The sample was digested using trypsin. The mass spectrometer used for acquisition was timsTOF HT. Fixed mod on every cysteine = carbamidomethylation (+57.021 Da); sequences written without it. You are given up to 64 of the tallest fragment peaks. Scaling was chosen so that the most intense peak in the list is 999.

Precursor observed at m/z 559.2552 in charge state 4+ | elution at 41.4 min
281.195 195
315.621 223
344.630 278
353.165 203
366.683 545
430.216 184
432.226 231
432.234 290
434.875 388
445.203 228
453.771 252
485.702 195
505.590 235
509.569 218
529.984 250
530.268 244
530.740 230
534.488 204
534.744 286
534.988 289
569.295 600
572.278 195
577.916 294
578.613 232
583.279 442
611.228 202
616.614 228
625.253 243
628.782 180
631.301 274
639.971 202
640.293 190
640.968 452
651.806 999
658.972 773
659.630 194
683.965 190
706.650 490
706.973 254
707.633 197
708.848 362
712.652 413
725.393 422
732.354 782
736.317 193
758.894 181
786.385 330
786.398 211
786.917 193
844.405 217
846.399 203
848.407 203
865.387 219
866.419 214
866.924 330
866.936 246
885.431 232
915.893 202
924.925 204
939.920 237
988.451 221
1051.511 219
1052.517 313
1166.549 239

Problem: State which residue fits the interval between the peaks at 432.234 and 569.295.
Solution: Taking the difference yields 137.061, in agreement with histidine (H), residue mass 137.059.

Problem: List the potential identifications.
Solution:
* VCGADCGVIHNTFAYHWAR	firm, 99%

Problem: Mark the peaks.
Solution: {"432.234": "y3", "569.295": "y4", "732.354": "y5", "366.683": "y5++", "1051.511": "y8", "583.279": "y9++", "651.806": "y10++", "434.875": "y10+++", "505.590": "y12+++", "786.398": "y13++", "866.419": "y14++", "639.971": "y16+++", "658.972": "y17+++", "534.488": "y18++++", "534.744": "y18++++ M+1", "866.924": "y14++ M+1"}